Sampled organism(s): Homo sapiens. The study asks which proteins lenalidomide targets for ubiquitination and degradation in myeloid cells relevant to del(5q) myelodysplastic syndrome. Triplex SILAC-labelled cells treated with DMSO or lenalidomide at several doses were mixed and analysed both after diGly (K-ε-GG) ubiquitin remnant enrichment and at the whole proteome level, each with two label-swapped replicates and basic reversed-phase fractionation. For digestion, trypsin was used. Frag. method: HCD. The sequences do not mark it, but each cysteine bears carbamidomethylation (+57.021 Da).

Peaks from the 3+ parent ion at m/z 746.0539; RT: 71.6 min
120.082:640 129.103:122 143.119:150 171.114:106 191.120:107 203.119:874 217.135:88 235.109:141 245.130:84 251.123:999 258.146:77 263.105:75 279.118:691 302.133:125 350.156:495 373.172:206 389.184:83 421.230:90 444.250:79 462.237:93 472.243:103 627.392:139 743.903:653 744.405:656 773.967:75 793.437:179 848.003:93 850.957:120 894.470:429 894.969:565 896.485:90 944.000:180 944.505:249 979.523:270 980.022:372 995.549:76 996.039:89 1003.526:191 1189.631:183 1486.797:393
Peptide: FMAVSDVPSLSVGKEVQWEK 0.90
Precursor error: +6.8 ppm; Bond coverage: 9 of 19; Protein: Focadhesin (FOCAD, Q5VW36); Protein positions: 564-583; Organism: Homo sapiens
Annotation:
ion	m/z
y3	462.237
y8	1003.526
y10	1189.631
y13	1486.797
y13 2+	743.903
y14 2+	793.437
y15 2+	850.957
y16 2+	894.470
y17 2+	944.000
y18 2+	979.523
b2	279.118
b3	350.156
y1-H2O	129.103
y2-H2O	258.146
a2	251.123
internal AV-CO	143.119
internal AV	171.114
internal AVSD	373.172
immonium F	120.082
y13 2+ M+1	744.405
y16 2+ M+1	894.969
y17 2+ M+1	944.505
y18 2+ M+1	980.022